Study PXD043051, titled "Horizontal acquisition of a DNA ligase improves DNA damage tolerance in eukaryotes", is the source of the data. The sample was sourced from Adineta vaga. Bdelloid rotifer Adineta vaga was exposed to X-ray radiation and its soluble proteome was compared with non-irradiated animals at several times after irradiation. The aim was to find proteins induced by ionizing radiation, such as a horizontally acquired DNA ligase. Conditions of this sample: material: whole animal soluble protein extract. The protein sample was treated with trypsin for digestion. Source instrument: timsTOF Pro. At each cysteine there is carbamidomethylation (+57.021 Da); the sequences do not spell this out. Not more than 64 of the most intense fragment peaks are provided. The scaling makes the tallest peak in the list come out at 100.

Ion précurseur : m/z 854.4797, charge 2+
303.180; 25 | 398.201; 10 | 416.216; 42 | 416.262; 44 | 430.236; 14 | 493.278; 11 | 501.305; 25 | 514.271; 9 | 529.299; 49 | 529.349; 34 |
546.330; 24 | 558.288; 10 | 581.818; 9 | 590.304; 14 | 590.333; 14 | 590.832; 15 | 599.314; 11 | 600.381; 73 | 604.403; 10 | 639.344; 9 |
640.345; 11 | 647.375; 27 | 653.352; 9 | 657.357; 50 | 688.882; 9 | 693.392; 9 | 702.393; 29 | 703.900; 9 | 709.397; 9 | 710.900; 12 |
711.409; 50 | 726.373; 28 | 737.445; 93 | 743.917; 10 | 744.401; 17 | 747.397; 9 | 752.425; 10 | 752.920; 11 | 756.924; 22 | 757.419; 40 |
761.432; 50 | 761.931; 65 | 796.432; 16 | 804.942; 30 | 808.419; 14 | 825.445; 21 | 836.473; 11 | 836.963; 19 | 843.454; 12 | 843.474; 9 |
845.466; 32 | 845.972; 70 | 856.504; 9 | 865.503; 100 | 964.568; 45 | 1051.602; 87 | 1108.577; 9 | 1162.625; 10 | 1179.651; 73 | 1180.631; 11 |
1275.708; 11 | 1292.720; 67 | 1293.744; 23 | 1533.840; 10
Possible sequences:
1. VSTQLQSVQHAIIQR (prob. 0.99)
PTMs: none
Matched intensity: 77%
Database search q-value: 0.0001
Precursor neutral mass: 1706.945 Da
Order taken from the database: none
Explained peaks: 303.180 = y2+, 398.201 = b4-H2O+, 416.216 = b4+, 416.262 = y3+, 501.305 = a5+, 529.299 = b5+, 529.349 = y4+, 581.818 = y10-NH3++, 590.304 = b11++, 590.333 = y10++, 590.832 = y10++ 13C, 600.381 = y5+, 639.344 = b6-H2O+, 657.357 = b6+, 702.393 = y12-NH3++, 710.900 = y12++, 726.373 = b7-H2O+, 737.445 = y6+, 744.401 = b7+, 752.425 = y13-H2O++, 752.920 = y13-NH3++, 761.432 = y13++, 761.931 = y13++ 13C, 796.432 = y14-NH3++, 804.942 = y14++, 825.445 = b8-H2O+, 843.454 = b8+, 845.466 = parent-H2O++, 845.972 = parent-NH3++, 865.503 = y7+, 964.568 = y8+, 1051.602 = y9+, 1108.577 = b10+, 1162.625 = y10-NH3+, 1179.651 = y10+, 1275.708 = y11-NH3+, 1292.720 = b12+, 1533.840 = b14+